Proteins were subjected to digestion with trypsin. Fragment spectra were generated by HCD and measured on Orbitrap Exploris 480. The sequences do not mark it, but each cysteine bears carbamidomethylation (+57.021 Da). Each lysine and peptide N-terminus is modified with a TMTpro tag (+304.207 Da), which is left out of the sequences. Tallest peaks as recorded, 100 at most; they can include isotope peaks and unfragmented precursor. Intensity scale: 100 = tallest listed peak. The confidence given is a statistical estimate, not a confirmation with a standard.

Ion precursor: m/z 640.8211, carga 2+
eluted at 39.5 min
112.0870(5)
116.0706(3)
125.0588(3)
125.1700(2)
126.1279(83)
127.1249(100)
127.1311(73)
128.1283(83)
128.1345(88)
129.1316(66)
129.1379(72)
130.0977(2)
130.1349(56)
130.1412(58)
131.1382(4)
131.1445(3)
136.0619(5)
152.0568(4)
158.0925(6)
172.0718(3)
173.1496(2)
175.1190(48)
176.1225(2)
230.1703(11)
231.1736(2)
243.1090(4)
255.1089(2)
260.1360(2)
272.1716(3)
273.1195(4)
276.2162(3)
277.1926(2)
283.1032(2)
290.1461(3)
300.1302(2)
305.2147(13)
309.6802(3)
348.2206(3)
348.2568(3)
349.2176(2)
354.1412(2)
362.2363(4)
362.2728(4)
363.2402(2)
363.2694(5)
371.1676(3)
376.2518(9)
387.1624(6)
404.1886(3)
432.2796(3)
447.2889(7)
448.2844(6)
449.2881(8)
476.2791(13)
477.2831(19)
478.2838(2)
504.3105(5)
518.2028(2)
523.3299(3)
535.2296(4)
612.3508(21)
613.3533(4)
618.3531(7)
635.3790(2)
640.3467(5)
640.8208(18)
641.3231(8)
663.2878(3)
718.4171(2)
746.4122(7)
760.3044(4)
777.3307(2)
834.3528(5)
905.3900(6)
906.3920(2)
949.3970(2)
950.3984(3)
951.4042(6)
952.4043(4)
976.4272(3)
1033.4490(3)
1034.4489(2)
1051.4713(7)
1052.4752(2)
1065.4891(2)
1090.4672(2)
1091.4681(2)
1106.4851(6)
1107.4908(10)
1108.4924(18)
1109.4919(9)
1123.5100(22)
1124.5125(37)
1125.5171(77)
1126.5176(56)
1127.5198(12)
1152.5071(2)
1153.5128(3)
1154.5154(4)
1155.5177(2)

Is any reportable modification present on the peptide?
No modification to report.

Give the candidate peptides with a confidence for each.
- AAGNQMNDR - almost certain

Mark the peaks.
112.09 imm. R-17, 126.13 reporter ion, 127.12 reporter ion, 127.13 reporter ion, 128.13 reporter ion, 128.13 reporter ion, 129.13 reporter ion, 129.14 reporter ion, 130.13 reporter ion, 130.14 reporter ion, 131.14 reporter ion, 131.14 reporter ion, 158.09 y1-17, 175.12 y1, 176.12 y1 13C, 243.11 internal-AGN, 273.12 y2-17, 290.15 y2, 300.13 internal-GNQ, 305.21 cleaved tag, 348.26 a1, 371.17 internal-AGNQ, 376.25 b1, 387.16 y3-17, 404.19 y3, 447.29 b2, 504.31 b3, 518.20 y4-17, 535.23 y4, 618.35 b4, 640.82 precursor(2+), 641.32 precursor(2+) 13C, 663.29 y5, 718.42 a5, 746.41 b5, 760.30 y6-17, 777.33 y6, 834.35 y7, 905.39 y8, 906.39 y8 13C

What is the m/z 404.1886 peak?
m/z 404.1886 is identified as y3, representing the last 3 residues (NDR), charge 1+.

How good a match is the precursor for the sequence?
The m/z calculates to 640.8205, so the error is +1.0 ppm.

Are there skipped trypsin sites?
None present.